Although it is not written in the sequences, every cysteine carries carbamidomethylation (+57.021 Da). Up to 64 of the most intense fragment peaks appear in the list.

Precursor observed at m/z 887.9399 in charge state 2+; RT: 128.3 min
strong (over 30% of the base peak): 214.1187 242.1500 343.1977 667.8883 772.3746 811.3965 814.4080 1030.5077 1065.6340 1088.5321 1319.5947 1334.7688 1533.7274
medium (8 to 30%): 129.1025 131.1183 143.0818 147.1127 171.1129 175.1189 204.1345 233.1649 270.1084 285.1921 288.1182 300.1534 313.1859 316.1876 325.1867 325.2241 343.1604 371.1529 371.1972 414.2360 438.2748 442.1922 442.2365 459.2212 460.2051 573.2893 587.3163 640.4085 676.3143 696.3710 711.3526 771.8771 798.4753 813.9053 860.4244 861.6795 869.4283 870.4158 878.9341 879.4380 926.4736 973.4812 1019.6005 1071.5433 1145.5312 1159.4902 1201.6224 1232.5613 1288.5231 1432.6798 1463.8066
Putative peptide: IQTISSDGPTVDDIEGK
Estimated confidence: 99%
PTMs: none
Formula: C74H123N19O31
Calculated mass: 1773.8632 Da
Precursor mass error: +1.1 ppm
Intensity explained: 29%
Bond coverage: 10 of 16
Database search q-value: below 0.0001
Precursor neutral mass: 1773.865 Da
Explained peaks:
1319.5947	y13
242.1500	b2
343.1977	b3
1030.5077	y10
1533.7274	y15
325.1867	b3-H2O
129.1025	y1-H2O
204.1345	y2
1232.5613	y12
676.3143	y6
1432.6798	y14
270.1084	internal DGP
879.4380	precursor-H2O 2+ isotope
1145.5312	y11
438.2748	b4-H2O
371.1529	internal DGPT
973.4812	y9
147.1127	y1
878.9341	precursor-H2O 2+
300.1534	internal IEG

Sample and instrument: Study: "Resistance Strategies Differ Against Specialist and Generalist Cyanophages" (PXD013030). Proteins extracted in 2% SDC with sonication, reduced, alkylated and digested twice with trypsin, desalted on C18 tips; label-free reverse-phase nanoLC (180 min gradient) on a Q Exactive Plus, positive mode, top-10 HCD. Recorded for this sample: organism: Synechococcus; treatment: cyanophage infection. The protein sample was treated with trypsin for digestion. Spectra were acquired by HCD fragmentation.